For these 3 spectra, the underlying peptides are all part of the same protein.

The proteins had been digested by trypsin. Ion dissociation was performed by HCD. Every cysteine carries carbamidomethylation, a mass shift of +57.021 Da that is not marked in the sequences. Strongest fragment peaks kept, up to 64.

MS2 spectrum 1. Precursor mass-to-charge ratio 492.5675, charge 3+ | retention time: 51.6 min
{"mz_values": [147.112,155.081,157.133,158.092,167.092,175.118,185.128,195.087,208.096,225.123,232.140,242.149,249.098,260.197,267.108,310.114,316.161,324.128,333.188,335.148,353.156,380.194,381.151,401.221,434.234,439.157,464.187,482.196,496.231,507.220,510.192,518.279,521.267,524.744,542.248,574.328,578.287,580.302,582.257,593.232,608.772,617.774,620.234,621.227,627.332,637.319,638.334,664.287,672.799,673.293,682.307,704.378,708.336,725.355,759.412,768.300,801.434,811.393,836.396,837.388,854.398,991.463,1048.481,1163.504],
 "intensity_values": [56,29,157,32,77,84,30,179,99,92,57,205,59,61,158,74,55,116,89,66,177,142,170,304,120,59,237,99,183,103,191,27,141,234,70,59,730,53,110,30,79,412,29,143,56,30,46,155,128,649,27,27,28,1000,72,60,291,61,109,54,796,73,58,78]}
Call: IQADGHEFGSTTGR
Confidence: confident
Peaks accounted for:
158.092  y1-NH3
167.092  internal GH-CO
175.118  y1
195.087  internal GH
225.123  b2-NH3
232.140  y2
242.149  b2
249.098  internal HE-H2O
267.108  internal HE
310.114  internal DGH
316.161  y3-NH3
324.128  internal GHE
333.188  y3
381.151  internal ADGH
434.234  y4
439.157  internal DGHE
496.231  y9^2+
521.267  y5
524.744  y10^2+
578.287  y6
582.257  y11^2+
608.772  y12-H2O^2+
617.774  y12^2+
672.799  y13-H2O^2+
673.293  y13-NH3^2+
708.336  y7-NH3
725.355  y7
854.398  y8
991.463  y9
1048.481  y10
1163.504  y11

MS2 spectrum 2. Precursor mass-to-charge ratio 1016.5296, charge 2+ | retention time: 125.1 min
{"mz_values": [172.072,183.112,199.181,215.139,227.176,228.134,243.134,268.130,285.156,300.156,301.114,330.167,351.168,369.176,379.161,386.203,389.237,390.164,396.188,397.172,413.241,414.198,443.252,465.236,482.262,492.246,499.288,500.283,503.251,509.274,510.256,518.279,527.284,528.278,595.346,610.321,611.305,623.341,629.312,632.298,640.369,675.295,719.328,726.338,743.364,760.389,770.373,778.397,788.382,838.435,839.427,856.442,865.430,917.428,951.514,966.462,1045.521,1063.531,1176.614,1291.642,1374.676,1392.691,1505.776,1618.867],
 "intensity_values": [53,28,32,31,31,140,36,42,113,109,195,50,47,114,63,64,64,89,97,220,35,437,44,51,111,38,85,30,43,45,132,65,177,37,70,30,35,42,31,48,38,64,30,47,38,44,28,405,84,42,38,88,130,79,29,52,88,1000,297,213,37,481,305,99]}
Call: LNGEIITDLPTSPYELEK
Confidence: confident
Peaks accounted for:
172.072  internal NG
199.181  internal II-CO
215.139  internal IT
227.176  internal II
228.134  b2
243.134  internal EI
268.130  b3-NH3
285.156  b3
300.156  internal GEI
301.114  internal NGE
330.167  internal ITD
386.203  a4
389.237  y3
390.164  internal PYE
396.188  b4-H2O
397.172  b4-NH3
413.241  internal GEII
414.198  b4
443.252  internal IITD
499.288  a5
503.251  internal PYEL
509.274  b5-H2O
510.256  b5-NH3
518.279  y4
527.284  b5
623.341  b6-NH3
640.369  b6
675.295  internal PTSPYE
760.389  y6-H2O
778.397  y6
838.435  b8-H2O
856.442  b8
865.430  y7
951.514  b9-H2O
1045.521  y9-H2O
1063.531  y9
1176.614  y10
1291.642  y11
1374.676  y12-H2O
1392.691  y12
1505.776  y13
1618.867  y14

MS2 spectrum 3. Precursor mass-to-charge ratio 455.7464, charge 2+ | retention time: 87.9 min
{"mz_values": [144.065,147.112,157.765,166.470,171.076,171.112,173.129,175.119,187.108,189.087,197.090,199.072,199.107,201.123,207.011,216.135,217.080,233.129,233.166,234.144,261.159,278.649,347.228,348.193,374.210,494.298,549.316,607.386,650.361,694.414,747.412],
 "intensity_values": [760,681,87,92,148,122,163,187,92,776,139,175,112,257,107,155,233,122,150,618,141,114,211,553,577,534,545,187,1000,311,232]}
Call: DTSLFISK
Confidence: confident
Peaks accounted for:
147.112  y1
173.129  internal SL-CO
189.087  a2
199.072  b2-H2O
201.123  internal SL
216.135  y2-H2O
217.080  b2
233.166  internal LF-CO
234.144  y2
261.159  internal LF
347.228  y3
348.193  internal SLF
494.298  y4
607.386  y5
694.414  y6

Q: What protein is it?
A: Adenylosuccinate synthetase (purA, Q6MN06, Bdellovibrio bacteriovorus).

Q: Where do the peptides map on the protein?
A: DTSLFISK (205-212), IQADGHEFGSTTGR (292-305), LNGEIITDLPTSPYELEK (351-368).

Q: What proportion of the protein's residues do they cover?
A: 40/432 residues (9%).